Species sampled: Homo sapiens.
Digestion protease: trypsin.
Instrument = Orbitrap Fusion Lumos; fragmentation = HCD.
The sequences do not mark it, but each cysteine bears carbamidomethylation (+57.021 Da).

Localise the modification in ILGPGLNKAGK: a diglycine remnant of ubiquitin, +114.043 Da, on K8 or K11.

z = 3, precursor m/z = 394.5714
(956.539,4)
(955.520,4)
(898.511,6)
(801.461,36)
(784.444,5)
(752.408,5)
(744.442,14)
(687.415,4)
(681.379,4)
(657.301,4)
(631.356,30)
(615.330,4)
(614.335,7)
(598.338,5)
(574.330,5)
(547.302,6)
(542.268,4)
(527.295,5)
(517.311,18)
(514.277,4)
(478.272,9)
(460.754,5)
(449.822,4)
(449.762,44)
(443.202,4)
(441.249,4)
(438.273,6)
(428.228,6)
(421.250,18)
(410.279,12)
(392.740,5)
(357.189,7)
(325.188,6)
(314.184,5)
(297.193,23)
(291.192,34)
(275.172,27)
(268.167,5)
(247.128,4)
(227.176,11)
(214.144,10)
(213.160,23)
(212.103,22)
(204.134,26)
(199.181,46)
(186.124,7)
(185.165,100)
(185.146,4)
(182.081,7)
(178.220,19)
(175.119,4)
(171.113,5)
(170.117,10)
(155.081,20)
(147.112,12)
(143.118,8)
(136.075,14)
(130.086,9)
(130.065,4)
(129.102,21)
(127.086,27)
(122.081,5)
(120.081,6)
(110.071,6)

y1 at 147.112, y2 at 204.134 and y3 at 275.172: consistent with K8, not with K11. The modification is located at K8, i.e. ILGPGLNK[+114.0429]AGK.

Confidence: 0.99
Annotated peaks:
mz,ion
147.112,y1
204.134,y2
275.172,y3
517.311,y4
631.356,y5
744.442,y6
801.461,y7
898.511,y8
449.762,y8++
478.272,y9++
227.176,b2
438.273,b5
129.102,y1-H2O
130.086,y1-NH3
186.124,y2-H2O
614.335,y5-NH3
784.444,y7-NH3
441.249,y8-NH3++
199.181,a2
410.279,a5
212.103,GPG internal
268.167,LGP internal
325.188,LGPG internal
428.228,NK[+114.0429]A internal
527.295,GLNK[+114.0429] internal